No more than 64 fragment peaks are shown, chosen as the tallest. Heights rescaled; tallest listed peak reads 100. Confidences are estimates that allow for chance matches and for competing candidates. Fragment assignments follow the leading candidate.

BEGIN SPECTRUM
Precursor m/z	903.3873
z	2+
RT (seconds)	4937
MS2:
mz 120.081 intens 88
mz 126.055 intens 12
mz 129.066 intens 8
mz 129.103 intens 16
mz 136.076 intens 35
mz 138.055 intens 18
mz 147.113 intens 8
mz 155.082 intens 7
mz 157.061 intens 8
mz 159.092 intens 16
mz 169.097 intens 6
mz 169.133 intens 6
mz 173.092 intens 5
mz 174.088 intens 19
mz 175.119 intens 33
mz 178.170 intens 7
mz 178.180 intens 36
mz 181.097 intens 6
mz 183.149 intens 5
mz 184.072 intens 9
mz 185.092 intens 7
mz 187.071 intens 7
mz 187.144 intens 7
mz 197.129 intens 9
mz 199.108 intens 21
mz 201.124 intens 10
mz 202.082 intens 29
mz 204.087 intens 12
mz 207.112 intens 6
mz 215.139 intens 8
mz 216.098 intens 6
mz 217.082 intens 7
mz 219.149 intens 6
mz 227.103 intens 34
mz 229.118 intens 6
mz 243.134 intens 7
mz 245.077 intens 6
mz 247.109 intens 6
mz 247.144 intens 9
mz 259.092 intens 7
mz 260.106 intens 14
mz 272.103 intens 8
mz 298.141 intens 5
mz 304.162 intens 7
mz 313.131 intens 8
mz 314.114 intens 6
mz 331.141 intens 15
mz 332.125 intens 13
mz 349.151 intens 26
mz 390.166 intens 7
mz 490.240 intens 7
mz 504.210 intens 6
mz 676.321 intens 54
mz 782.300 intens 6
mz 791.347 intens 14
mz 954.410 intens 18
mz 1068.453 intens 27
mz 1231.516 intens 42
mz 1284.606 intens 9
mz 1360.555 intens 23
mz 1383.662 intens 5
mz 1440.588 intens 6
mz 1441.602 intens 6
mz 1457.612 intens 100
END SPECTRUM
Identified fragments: y1 +R at 175.119; y2 +E at 304.162; y3 +W at 490.240; y4 +W at 676.321; y5 +D at 791.347; y6 +Y at 954.410; y7 +N at 1068.453; y8 +Y at 1231.516; y9 +E at 1360.555; y10 +P at 1457.612; b2 +NS at 202.082; b3 +F at 349.151; y10-NH3 at 1440.588; b2-H2O at 184.072; b3-H2O at 331.141; b3-NH3 at 332.125; a2 at 174.088; internal-PE-CO at 199.108; internal-PE at 227.103; internal-PEY at 390.166; internal-PEYN at 504.210; internal-PEYNYD at 782.300; F immonium at 120.081; Y immonium at 136.076; W immonium at 159.092; y10-NH3 iso1 at 1441.602
Peptide call: NSFPEYNYDWWER - 99%
Precursor mass error: +6.6 ppm; Intensity explained: 67%

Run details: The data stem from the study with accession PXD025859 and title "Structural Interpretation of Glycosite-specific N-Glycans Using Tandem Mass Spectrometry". The study develops StrucGP, an algorithm for interpreting site-specific N-glycan structures on intact glycopeptides from tandem mass spectra. Intact glycopeptides from mouse brain, Drosophila cells and a mixture of four standard glycoproteins were analysed, using different combinations of desalting and enrichment columns and exoglycosidase digestions (sialidase, fucosidase, hexosaminidase, galactosidase) to validate the structure assignments. enzyme=trypsin. The spectra come from Orbitrap Fusion Lumos, and fragmentation was by HCD.